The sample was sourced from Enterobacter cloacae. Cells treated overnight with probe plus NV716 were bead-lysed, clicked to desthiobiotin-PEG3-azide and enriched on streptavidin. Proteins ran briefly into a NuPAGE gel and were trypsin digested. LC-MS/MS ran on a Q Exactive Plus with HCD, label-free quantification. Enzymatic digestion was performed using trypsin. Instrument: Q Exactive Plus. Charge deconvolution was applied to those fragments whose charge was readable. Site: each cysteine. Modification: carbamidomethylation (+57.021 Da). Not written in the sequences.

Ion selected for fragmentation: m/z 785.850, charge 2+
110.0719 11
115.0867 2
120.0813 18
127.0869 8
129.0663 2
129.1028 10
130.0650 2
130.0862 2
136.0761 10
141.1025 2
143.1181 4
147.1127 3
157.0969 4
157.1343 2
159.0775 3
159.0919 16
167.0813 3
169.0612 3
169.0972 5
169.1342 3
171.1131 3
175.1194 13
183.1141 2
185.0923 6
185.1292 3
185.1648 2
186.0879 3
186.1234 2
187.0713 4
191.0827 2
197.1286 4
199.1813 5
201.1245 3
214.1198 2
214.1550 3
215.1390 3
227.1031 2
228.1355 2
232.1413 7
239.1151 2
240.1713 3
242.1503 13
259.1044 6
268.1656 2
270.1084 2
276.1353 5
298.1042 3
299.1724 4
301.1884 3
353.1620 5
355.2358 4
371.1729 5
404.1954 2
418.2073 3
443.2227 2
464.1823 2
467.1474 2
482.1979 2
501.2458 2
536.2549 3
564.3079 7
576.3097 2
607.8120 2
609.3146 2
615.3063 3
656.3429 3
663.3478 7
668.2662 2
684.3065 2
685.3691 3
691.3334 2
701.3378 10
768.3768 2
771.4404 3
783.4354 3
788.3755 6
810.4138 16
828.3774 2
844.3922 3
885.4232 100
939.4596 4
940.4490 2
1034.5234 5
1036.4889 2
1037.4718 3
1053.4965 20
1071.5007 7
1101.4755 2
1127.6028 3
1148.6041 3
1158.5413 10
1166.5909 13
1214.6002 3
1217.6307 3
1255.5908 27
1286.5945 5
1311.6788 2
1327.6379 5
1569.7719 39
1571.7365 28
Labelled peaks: {"175.1194": "y1 +R", "232.1413": "y2 +G", "418.2073": "y4 +GE", "701.3378": "y6 +PW", "788.3755": "y7 +S", "885.4232": "y8 +P", "443.2227": "y8++", "1071.5007": "y9 +W", "536.2549": "y9++", "1158.5413": "y10 +S", "1255.5908": "y11 +P", "187.0713": "b2 +EG", "684.3065": "y6-NH3", "1053.4965": "y9-H2O", "169.0612": "b2-H2O", "298.1042": "b3-H2O", "668.2662": "b6-H2O", "159.0775": "a2", "353.1620": "int. PSW-H2O", "371.1729": "int. PSW", "159.0919": "W immonium"}
Peptide: EGEPSWPSPWGEGR
Certainty: very high
Modifications: none | Formula: C70H95N19O23 | Calculated monoisotopic mass: 1569.6848 Da | Backbone bonds with an ion: 10 of 13 | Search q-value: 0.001 | Precursor neutral mass: 1569.685 Da | Stretches of unproven order: E1-G2, P9-W10, G11-E12